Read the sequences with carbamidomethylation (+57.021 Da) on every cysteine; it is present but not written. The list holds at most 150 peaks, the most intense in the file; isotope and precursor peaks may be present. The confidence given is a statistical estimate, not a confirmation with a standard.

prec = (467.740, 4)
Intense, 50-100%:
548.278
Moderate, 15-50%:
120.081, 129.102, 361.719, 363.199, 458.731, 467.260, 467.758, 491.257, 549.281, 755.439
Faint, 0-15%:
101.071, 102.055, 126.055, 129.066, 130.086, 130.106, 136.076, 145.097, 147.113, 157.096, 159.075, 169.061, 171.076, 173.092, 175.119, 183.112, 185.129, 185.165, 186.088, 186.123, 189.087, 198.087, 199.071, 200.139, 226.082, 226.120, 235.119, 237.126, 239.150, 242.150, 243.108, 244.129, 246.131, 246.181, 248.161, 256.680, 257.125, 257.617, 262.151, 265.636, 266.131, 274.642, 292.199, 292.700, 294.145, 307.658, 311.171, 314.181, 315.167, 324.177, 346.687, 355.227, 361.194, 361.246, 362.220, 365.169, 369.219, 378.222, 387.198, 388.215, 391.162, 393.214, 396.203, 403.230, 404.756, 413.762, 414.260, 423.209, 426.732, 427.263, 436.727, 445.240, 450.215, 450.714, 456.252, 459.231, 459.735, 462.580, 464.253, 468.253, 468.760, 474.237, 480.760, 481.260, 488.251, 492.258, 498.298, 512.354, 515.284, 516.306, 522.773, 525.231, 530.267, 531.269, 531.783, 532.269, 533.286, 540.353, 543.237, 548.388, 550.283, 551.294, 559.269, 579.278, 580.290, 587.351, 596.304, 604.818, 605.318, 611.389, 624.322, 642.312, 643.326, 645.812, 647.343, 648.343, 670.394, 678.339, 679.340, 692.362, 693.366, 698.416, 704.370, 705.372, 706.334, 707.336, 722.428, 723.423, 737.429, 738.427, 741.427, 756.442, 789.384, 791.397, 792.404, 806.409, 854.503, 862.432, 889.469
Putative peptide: ESTDKVFTANKNGDLTK, 90%
PTMs: none; Theoretical neutral mass: 1866.9323 Da; Intensity explained: 17%; Bond coverage: 9 of 16; Protein match: Transcription termination factor Rho (rho, A0A412YG08); Location: 77-93; Taxon: Bacteroides intestinalis; Observed mass: 1866.931 Da
Interpreted peaks:
147.113	y1
248.161	y2
361.246	y3
647.343	y6
324.177	y6(2+)
388.215	y7(2+)
889.469	y8
445.240	y8(2+)
480.760	y9(2+)
604.818	y11(2+)
551.294	y15(3+)
129.102	y1-18
130.086	y1-17
515.284	y5-18
315.167	y6-18(2+)
436.727	y8-17(2+)
522.773	y10-17(2+)
596.304	y11-17(2+)
199.071	b2-18
543.237	b5-18
642.312	b6-18
789.384	b7-18
102.055	a1
189.087	a2
120.081	imm F
130.106	y1-18 isotope
481.260	y9(2+) isotope
605.318	y11(2+) isotope
648.343	y6 isotope
Another precursor seems to contribute: GKQLLASGVGQTSR, 3+, precursor 467.93. Ions: y1 175.119, b2 186.123, y2 262.151, b3 314.181, y3 363.199, y4 491.257, b5 540.353, y5 548.278, b6 611.389, b7 698.416, y7 704.370, b8 755.439, y8 791.397

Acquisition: The study asks how gut Bacteroides and Parabacteroides hosts adapt to persistent phage infection (crAss-like and other phages), allowing phage and host to coexist. Four phage-host pairs were serially co-cultured with phage, or without phage as controls, for 5 days in FAB medium, with 4 biological replicates each. Cell pellets and culture supernatants were collected at mid-log phase on day 5 for proteomics. The digestion used trypsin. The instrument was Orbitrap Exploris 480, and the fragmentation method was HCD.